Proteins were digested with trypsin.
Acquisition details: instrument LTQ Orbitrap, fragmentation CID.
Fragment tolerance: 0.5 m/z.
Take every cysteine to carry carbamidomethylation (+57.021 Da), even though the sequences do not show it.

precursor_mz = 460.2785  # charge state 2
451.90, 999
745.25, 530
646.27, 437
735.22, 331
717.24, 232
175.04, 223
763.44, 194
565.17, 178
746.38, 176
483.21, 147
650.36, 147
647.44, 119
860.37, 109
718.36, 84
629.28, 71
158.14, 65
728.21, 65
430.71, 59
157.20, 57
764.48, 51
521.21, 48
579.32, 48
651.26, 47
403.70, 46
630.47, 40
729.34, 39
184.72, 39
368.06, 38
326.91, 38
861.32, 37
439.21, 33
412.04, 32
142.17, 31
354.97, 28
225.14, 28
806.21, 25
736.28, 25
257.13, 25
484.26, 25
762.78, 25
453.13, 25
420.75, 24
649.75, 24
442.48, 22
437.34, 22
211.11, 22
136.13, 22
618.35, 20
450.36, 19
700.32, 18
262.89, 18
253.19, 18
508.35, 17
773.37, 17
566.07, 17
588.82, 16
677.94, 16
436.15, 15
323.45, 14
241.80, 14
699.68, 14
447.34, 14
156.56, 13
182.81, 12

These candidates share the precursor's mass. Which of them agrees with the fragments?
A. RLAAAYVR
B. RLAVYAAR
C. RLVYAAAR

A, that is, RLAAAYVR. Ion matches (b and y): 12 for A, 5 for B and 4 for C.

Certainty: 0.99
Assigned peaks:
- y1 +R, 175.04
- y3 +YV, 437.34
- y5 +AA, 579.32
- y6 +A, 650.36
- y7 +L, 763.44
- b5, 483.21
- b6 +Y, 646.27
- b7 +V, 745.25
- y2-NH3, 257.13
- b6-NH3, 629.28
- a6, 618.35
- immonium Y, 136.13
- b5 13C, 484.26
- b6 13C, 647.44
- y6 13C, 651.26
- b7 13C, 746.38
- y7 13C, 764.48